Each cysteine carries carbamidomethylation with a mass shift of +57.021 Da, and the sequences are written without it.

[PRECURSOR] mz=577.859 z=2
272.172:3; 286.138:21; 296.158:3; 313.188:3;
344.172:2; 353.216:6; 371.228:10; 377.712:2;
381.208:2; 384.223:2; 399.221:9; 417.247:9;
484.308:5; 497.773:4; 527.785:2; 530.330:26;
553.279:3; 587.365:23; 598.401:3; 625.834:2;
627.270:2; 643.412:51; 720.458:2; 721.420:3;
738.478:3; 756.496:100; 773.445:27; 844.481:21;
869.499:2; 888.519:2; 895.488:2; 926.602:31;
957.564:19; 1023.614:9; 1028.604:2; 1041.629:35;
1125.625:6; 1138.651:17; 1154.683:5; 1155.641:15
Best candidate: IDGILLLIER 99%
Mods: none
Chemical formula: C53H95N13O15
Calculated monoisotopic mass: 1153.7071 Da
Intensity explained: 62%
Protein: Cullin-4B (Cul4b, A2A432)
Residues: 404-413
Species: Mus musculus
Measured neutral mass: 1153.703 Da
Peptide ends: one end was not made by the enzyme
Order not fixed by the main ion series: I8-R10
Matched peaks: 756.496 = y6 | 643.412 = y5 | 1041.629 = y9 | 926.602 = y8 | 530.330 = y4 | 286.138 = b3 | 371.228 = a4 | 399.221 = b4 | 1023.614 = y9-18 | 417.247 = y3 | 738.478 = b7 | 381.208 = b4-18 | 720.458 = b7-18

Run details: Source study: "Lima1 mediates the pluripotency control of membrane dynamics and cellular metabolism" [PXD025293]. Sample species: Mus musculus. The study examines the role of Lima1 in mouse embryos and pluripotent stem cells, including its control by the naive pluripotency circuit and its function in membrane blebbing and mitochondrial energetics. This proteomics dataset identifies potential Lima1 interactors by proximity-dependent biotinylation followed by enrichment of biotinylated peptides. Sample conditions: treatment: proximity-dependent biotinylation of Lima1 interactors; extract: anti-biotin antibody enrichment of biotinylated peptides. The peptides result from digestion with trypsin. Measurements were performed with timsTOF Pro as the instrument. Processing: isotope clusters collapsed and converted to charge 1; other peaks left as measured.